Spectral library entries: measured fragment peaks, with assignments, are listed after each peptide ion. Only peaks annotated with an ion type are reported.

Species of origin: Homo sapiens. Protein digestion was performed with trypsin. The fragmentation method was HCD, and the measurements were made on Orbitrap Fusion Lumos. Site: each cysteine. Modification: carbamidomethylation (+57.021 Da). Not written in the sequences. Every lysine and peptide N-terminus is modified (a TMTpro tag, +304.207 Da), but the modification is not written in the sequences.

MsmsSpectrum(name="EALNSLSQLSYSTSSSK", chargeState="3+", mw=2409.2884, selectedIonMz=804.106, data={136.076: (24, "immonium Y"), 216.097: (20, "int SQ"), 451.320: (100, "y1"), 505.294: (26, "b2"), 538.352: (69, "y2"), 618.378: (52, "b3"), 625.384: (66, "y3"), 712.416: (73, "y4"), 732.421: (45, "b4"), 801.442: (45, "b5-18"), 813.464: (48, "y5"), 819.453: (84, "b5"), 900.495: (69, "y6"), 914.526: (18, "b6-18"), 932.537: (61, "b6"), 1001.558: (19, "b7-18"), 1019.569: (39, "b7"), 1063.558: (27, "y7"), 1147.628: (28, "b8"), 1150.591: (36, "y8")})
Reliability: 0.99

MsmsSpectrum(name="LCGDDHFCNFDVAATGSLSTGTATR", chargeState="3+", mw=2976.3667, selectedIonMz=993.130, data={110.071: (15, "immonium H"), 418.298: (9, "b1"), 501.735: (51, "b6^2"), 505.273: (6, "y5"), 575.270: (19, "b7^2"), 606.320: (7, "y6"), 655.285: (24, "b8^2"), 693.352: (13, "y7"), 712.306: (29, "b9^2"), 750.378: (17, "b4"), 785.841: (18, "b10^2"), 806.436: (8, "y8"), 834.349: (8, "b11-18^2"), 834.842: (19, "b11-17^2"), 843.354: (100, "b11^2"), 865.405: (46, "b5"), 892.888: (24, "b12^2"), 893.468: (10, "y9"), 928.407: (15, "b13^2"), 950.490: (37, "y10"), 1002.464: (22, "b6"), 1051.538: (48, "y11"), 1122.575: (53, "y12"), 1149.533: (8, "b7"), 1193.612: (77, "y13"), 1292.680: (41, "y14"), 1407.708: (37, "y15"), 1554.776: (14, "y16"), 1668.818: (15, "y17"), 1828.849: (17, "y18"), 1975.917: (7, "y19")})
Reliability: 0.99